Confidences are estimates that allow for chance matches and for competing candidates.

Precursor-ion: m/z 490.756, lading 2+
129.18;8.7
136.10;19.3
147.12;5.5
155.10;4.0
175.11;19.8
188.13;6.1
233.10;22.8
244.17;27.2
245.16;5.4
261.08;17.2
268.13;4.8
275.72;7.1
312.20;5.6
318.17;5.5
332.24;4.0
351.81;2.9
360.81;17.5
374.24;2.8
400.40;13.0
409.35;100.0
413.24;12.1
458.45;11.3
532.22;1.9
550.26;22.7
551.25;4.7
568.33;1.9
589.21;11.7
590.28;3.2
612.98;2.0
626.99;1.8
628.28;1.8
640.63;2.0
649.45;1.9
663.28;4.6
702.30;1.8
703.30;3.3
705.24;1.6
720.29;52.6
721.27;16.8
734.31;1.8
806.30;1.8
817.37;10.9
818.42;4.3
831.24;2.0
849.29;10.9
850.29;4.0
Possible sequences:
  YPGLHTHR	0.99
Modifications: none
Matched intensity: 68%
Backbone bonds with an ion: 7 of 7
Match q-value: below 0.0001
Measured neutral mass: 979.497 Da
Residues the ladder does not order: none
Assigned peaks: 409.35 (y7^2), 720.29 (y6), 233.10 (a2), 550.26 (y4), 175.11 (y1), 360.81 (y6^2), 261.08 (b2), 721.27 (y6 iso1), 400.40 (y7-H2O^2), 413.24 (y3), 817.37 (y7), 312.20 (y2), 318.17 (b3), 663.28 (y5), 818.42 (y7 iso1), 332.24 (y5^2), 703.30 (y6-NH3), 568.33 (b5), 532.22 (y4-H2O), 806.30 (b7)

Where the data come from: The proteins underwent trypsin digestion. Note that the data were acquired on Orbitrap Fusion with HCD fragmentation. The fragment scans are low resolution (about ±0.5 m/z).